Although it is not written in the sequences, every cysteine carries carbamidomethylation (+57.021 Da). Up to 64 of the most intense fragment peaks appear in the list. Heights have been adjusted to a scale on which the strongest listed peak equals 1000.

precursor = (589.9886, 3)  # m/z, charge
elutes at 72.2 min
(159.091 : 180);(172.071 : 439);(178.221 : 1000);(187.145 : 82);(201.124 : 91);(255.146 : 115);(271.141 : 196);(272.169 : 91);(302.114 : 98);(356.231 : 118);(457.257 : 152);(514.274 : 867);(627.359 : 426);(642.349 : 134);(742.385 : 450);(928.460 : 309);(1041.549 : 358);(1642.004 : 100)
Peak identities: 272.169 = y2 +PR | 457.257 = y4 +GQ | 514.274 = y5 +G | 627.359 = y6 +I | 742.385 = y7 +D | 928.460 = y8 +W | 1041.549 = y9 +L | 642.349 = y10++ +K[+114.0429] | 172.071 = b2 +GN | 271.141 = b3 +V | 255.146 = y2-NH3 | 201.124 = internal VT | 302.114 = internal WD | 356.231 = internal IK[+114.0429] | 159.091 = W immonium
Candidate sequences:
- GNVTIK[+114.0429]LWDIGGQPR (tentative, 50%)
- GNVTIK[+114.0429]IWDIGGQPR (tentative, 50%)
I/L variants: identical fragment masses.
Neutral mass: 1766.944 Da

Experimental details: Organism of origin: Homo sapiens. Experimental condition: strain: HEK293T; material: cells; genotype: mysterin ATPase mutant (K2426A/K2775A) overexpression; extract: K-ε-GG ubiquitin remnant peptide enrichment. Proteins were subjected to digestion with trypsin. How were the spectra acquired? On Orbitrap Fusion Lumos, using HCD.